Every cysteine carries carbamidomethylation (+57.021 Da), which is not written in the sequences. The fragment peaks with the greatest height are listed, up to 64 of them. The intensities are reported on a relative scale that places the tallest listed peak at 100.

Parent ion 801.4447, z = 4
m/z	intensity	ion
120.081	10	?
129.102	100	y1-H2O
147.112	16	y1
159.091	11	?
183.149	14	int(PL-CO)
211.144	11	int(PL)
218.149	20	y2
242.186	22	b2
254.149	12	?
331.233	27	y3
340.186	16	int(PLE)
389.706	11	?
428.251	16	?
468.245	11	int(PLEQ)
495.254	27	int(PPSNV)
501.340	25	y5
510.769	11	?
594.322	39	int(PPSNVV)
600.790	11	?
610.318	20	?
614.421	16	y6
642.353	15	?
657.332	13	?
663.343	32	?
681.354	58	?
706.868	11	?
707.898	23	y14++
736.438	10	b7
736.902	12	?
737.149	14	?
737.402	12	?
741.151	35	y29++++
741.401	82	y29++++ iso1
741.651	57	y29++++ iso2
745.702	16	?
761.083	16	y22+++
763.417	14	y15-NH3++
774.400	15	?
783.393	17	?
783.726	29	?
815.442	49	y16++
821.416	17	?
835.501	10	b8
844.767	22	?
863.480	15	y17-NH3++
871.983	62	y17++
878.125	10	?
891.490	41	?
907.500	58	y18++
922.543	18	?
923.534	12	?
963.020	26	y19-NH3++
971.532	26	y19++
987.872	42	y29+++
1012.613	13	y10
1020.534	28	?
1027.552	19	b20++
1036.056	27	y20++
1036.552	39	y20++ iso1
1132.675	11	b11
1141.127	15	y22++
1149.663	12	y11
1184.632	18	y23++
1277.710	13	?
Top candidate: LKPPSNVVSPLEQALSQHGAHGNNLIAVLAK (confidence 0.99)
Chemical formula: C142H236N42O42; Monoisotopic mass: 3201.7622 Da; Backbone bonds with an ion: 17 of 30; Protein's organism: Homo sapiens; Neutral mass: 3201.750 Da

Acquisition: Taxonomy: Homo sapiens. The sample: run type: fraction series; strain: HEK293; material: cells; dose: 1 mg peptide; fraction: 06. Protein digestion was performed with trypsin. Fragmentation was carried out by HCD.